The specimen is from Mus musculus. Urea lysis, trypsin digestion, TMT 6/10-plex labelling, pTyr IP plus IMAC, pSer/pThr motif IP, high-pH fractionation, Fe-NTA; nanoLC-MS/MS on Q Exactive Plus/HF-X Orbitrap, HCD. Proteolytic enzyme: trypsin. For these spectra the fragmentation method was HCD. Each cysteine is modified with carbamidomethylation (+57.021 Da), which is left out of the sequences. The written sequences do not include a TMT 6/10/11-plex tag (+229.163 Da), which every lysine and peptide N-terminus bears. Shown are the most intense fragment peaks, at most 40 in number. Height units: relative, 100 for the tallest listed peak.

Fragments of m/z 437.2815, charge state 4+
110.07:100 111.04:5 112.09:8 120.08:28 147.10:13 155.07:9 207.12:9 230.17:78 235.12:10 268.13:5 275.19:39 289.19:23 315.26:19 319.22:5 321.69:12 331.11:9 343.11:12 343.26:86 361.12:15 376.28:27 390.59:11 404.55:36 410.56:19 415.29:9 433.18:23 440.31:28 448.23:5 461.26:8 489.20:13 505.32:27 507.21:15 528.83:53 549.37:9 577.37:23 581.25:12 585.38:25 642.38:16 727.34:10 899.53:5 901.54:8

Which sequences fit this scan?
LPHLGKHEK (secure, 99%)

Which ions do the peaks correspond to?
376.28 = y(1) +K, 505.32 = y(2) +E, 642.38 = y(3) +H, 321.69 = y(3)^2, 528.83 = y(5)^2 +GK, 585.38 = y(6)^2 +L, 390.59 = y(6)^3, 343.26 = b(1) +L, 440.31 = b(2) +P, 577.37 = b(3) +H, 289.19 = b(3)^2, 315.26 = a(1), 549.37 = a(3), 207.12 = internal PH-28, 235.12 = internal PH, 415.29 = internal GK, 110.07 = immonium H, 230.17 = whole tag

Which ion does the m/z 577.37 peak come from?
The peak at m/z 577.37 is b(3): the first 3 residues (LPH), charge 1+.